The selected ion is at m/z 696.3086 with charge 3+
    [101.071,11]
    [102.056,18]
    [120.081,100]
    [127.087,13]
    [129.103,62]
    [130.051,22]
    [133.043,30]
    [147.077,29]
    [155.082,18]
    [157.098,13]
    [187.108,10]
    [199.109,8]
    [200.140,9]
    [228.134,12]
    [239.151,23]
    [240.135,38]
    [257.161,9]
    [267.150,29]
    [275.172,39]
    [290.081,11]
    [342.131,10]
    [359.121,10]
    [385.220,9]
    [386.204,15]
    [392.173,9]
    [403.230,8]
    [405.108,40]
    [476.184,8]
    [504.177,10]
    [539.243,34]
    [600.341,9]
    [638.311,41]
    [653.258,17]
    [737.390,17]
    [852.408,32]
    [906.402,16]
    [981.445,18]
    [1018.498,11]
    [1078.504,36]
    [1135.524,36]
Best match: FFDNETEANIC[+57.0215]EDVQKQ - 90%
Modified residues: carbamidomethylation on C11; Elemental formula: C88H131N23O34S; Monoisotopic mass: 2085.8949 Da; Error: +4.3 ppm; Share of listed intensity explained: 47%; Backbone bonds with an ion: 5 of 16; Source protein: ABC transporter domain-containing protein (HMPREF9195_02272, A0AA87NKU6); Residues: 355-371; Precursor neutral mass: 2085.904 Da; Order not shown by the fragments: F1-E5, T6-I10, C11-V14
Assigned peaks: 101.071 is Imm-Q | 102.056 is Imm-E | 120.081 is Imm-F | 130.051 is y1-NH3 | 133.043 is Imm-C(cam) | 147.077 is y1 | 257.161 is y2-H2O | 267.150 is a2 | 275.172 is y2 | 359.121 is internal-DNE | 385.220 is y3-H2O | 386.204 is y3-NH3 | 403.230 is y3 | 405.108 is internal-C[+57.0215]ED | 504.177 is internal-C[+57.0215]EDV | 653.258 is b5 | 906.402 is y7
Looks chimeric with: VGVGPEDVVFC[+57.0215]GR, charge 2, m/z 695.85; its peaks: 157.098 is b2 | 392.173 is y3 | 539.243 is y4 | 638.311 is y5 | 852.408 is y7 | 981.445 is y8 | 1078.504 is y9 | 1135.524 is y10

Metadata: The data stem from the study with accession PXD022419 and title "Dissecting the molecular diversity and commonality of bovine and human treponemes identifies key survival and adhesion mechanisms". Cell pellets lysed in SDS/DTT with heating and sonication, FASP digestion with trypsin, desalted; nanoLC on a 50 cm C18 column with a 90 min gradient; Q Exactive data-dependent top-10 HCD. The sample: organism: Treponema sp. T19; material: cell pellet. Digestion enzyme: trypsin. Recorded on Q Exactive.